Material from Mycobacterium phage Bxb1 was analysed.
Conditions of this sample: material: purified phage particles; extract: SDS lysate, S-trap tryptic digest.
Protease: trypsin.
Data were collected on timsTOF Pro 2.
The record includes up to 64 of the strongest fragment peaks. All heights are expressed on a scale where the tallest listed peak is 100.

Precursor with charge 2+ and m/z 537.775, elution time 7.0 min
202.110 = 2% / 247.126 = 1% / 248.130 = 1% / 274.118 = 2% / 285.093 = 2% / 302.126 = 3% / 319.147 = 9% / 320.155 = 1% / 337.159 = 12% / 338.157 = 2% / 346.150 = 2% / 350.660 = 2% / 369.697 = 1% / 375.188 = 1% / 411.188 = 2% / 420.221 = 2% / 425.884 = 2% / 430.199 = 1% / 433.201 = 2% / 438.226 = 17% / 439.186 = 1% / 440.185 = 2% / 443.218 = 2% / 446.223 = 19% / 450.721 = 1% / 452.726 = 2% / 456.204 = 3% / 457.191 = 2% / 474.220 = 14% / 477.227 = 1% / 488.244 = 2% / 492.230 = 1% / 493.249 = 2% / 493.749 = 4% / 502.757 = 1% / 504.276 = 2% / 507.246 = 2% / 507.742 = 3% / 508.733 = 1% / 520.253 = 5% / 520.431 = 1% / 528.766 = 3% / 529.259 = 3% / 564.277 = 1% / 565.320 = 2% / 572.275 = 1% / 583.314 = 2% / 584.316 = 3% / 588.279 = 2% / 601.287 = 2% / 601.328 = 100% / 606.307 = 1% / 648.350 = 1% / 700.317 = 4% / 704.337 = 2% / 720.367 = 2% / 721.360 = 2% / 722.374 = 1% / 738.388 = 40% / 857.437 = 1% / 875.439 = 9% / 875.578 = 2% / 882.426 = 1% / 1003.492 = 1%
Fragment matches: 504.276: y4; 601.328: y5 +P; 738.388: y6 +H; 369.697: y6^2+; 875.439: y7 +H; 438.226: y7^2+; 1003.492: y8 +Q; 337.159: b3 +AQH; 474.220: b4 +H; 700.317: b6 +PE; 350.660: b6^2+; 450.721: b8^2+ +LS; 583.314: y5-H2O; 720.367: y6-H2O; 721.360: y6-NH3; 857.437: y7-H2O; 493.249: y8-H2O^2+; 493.749: y8-NH3^2+; 319.147: b3-H2O; 456.204: b4-H2O; 457.191: b4-NH3; 882.426: b8-H2O; 446.223: a4; 528.766: prec-H2O^2+; 529.259: prec-NH3^2+
Proposed peptide: AQHHPELSR
Confidence in the match: 0.99
Elemental formula: C45H71N17O14; Theoretical neutral mass: 1073.5366 Da; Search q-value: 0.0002; Species: Mycobacterium phage